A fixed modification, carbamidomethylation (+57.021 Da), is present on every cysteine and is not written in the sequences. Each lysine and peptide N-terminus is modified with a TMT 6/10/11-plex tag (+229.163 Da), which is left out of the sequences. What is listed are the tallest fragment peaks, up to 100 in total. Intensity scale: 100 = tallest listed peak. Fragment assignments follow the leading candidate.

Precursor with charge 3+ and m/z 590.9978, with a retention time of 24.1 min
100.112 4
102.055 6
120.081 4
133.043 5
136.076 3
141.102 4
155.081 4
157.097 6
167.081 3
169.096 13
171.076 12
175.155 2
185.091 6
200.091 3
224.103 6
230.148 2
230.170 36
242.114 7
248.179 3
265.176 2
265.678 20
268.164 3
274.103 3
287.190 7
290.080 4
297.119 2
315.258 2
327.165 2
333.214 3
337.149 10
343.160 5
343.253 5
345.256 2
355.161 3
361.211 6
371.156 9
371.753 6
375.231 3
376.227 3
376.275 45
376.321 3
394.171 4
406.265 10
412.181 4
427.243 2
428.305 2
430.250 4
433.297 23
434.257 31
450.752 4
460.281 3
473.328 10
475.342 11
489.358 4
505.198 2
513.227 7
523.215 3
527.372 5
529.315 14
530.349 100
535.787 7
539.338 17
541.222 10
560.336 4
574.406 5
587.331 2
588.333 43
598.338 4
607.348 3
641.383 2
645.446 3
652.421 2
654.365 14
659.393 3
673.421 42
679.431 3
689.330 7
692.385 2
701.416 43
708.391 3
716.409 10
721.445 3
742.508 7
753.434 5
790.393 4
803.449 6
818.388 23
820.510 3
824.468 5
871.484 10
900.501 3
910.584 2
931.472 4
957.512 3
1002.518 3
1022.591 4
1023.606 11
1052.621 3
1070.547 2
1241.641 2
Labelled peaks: 102.06 [imm E]; 120.08 [imm F]; 155.08 [int. PG]; 157.10 [int. PS-CO]; 167.08 [int. PS-H2O]; 171.08 [int. P[+15.9949]G]; 185.09 [int. PS]; 224.10 [int. GPS-H2O]; 230.17 [intact tag]; 242.11 [int. GPS]; 265.68 [y3^2]; 268.16 [int. PGL]; 274.10 [int. SGE]; 287.19 [b1]; 355.16 [int. P[+15.9949]GPS]; 371.16 [int. PSGE]; 376.28 [y1]; 406.27 [a2]; 412.18 [int. P[+15.9949]GPSG]; 433.30 [y2]; 434.26 [b2]; 450.75 [y7^2]; 530.35 [y3]; 535.79 [y9^2]; 541.22 [int. P[+15.9949]GPSGE]; 560.34 [a4]; 588.33 [b4]; 641.38 [y4-H2O]; 659.39 [y4]; 673.42 [a5]; 701.42 [b5]; 716.41 [y5]; 803.45 [y6]; 871.48 [b7]; 900.50 [y7]; 957.51 [y8]; 1070.55 [y9]; 1241.64 [b11]
Likeliest peptide: GFPGLP[+15.9949]GPSGEPGK [high, 90%]
Chemical formula: C75[13C]8H129N17[15N]2O23; Calculated mass: 1769.9718 Da; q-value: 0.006; Neutral mass: 1769.972 Da

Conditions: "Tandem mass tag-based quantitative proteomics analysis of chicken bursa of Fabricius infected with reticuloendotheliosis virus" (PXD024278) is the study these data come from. Sample source (organism): Gallus gallus. Sample conditions: strain: specific-pathogen-free chicken; material: bursa of Fabricius; fraction: 5. Protein digestion was performed with trypsin. Acquired on Q Exactive Plus with HCD.